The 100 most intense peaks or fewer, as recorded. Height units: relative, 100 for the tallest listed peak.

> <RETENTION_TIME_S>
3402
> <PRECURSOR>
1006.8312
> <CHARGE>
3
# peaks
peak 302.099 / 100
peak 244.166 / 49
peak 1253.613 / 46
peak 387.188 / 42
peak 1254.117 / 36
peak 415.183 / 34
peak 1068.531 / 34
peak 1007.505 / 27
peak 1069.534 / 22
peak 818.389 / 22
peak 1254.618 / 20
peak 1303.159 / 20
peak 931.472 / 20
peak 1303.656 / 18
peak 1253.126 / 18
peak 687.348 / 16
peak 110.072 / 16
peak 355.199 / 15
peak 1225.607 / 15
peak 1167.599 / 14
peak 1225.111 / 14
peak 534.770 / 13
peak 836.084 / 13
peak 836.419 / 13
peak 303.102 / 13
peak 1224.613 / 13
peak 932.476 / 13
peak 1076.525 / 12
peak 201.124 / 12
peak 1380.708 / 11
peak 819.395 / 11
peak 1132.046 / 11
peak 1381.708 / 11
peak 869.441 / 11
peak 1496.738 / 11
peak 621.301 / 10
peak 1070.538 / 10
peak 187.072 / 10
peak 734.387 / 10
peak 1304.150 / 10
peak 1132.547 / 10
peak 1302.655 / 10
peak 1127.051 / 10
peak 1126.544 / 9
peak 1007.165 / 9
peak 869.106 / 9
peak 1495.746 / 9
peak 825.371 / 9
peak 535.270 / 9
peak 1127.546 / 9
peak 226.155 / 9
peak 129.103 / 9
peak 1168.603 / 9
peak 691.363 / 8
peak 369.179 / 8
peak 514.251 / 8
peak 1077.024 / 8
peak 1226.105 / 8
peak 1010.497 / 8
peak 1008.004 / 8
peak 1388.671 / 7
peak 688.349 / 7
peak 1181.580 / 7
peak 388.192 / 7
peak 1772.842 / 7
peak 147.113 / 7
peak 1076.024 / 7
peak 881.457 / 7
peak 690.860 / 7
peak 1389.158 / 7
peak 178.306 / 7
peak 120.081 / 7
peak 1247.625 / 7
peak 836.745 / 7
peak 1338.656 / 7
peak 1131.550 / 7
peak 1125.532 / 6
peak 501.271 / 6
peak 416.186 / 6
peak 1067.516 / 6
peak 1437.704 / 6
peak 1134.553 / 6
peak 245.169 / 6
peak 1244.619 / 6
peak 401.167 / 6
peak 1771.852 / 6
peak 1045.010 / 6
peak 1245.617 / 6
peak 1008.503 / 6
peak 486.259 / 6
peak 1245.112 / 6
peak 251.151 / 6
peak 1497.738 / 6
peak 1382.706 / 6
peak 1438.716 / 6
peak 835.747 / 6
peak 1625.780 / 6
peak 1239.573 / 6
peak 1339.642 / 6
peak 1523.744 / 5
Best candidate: ADDIVGPVTHEIFEN[Deamidated]NVVHLMWQEPK - high, 99%
Elemental formula: C136H204N34O42S; Explained intensity: 69%; Bond coverage: 19 of 25; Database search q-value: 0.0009; From protein: Insulin receptor (INSR, P06213); Protein's organism: Homo sapiens; Observed mass: 3017.472 Da; Stretches of unproven order: A1-D2, P7-V8, H10-E11, F13-E14, N16-V17, Q23-E24
What each peak is: immonium H = 110.072; immonium F = 120.081; y1-H2O = 129.103; y1 = 147.113; b2 = 187.072; internal-VT = 201.124; y2-H2O = 226.155; y2 = 244.166; y2 isotope = 245.169; internal-HL = 251.151; b3 = 302.099; b3 isotope = 303.102; y3-H2O = 355.199; a4 = 387.188; a4 isotope = 388.192; b4 = 415.183; b4 isotope = 416.186; a5 = 486.259; y4 = 501.271; b5 = 514.251; y8++ = 534.770; y8++ isotope = 535.270; y5 = 687.348; y5 isotope = 688.349; y11++ = 690.860; y11++ isotope = 691.363; y6 = 818.389; y6 isotope = 819.395; y7 = 931.472; y7 isotope = 932.476; y17-NH3++ = 1067.516; y8 = 1068.531; y8 isotope = 1069.534; y8 2nd isotope = 1070.538; y17++ = 1076.024; y17++ isotope = 1076.525; y17++ 2nd isotope = 1077.024; y18++ = 1126.544; y18++ isotope = 1127.051; y18++ 2nd isotope = 1127.546; b11 = 1134.553; y9 = 1167.599; y9 isotope = 1168.603; y20++ = 1224.613; y20++ isotope = 1225.111; y20++ 2nd isotope = 1225.607; y20++ 3rd isotope = 1226.105; b12 = 1247.625; y21++ = 1253.126; y22++ = 1302.655; y22++ isotope = 1303.159; y22++ 2nd isotope = 1303.656; y22++ 3rd isotope = 1304.150; y11 = 1380.708; y11 isotope = 1381.708; y11 2nd isotope = 1382.706; y12 = 1495.746; y12 isotope = 1496.738; y12 2nd isotope = 1497.738; b14 = 1523.744; y14 = 1771.852; y14 isotope = 1772.842

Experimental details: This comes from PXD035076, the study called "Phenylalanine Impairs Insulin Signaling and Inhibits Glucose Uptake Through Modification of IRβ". The specimen is from Homo sapiens. FLAG-tagged insulin receptor expressed in HepG2 cells, anti-FLAG magnetic bead pulldown, on-bead trypsin digestion; data-dependent LC-MS/MS on Orbitrap Fusion Lumos with HCD, compared against synthetic standard peptides. The sample: strain: HepG2; material: cells; genotype: ectopic expression of FLAG-tagged insulin receptor; extract: anti-FLAG immunoprecipitation of insulin receptor, on-bead trypsin digest. Digestion protease: trypsin. The instrument was Orbitrap Fusion Lumos, and the fragmentation method was HCD.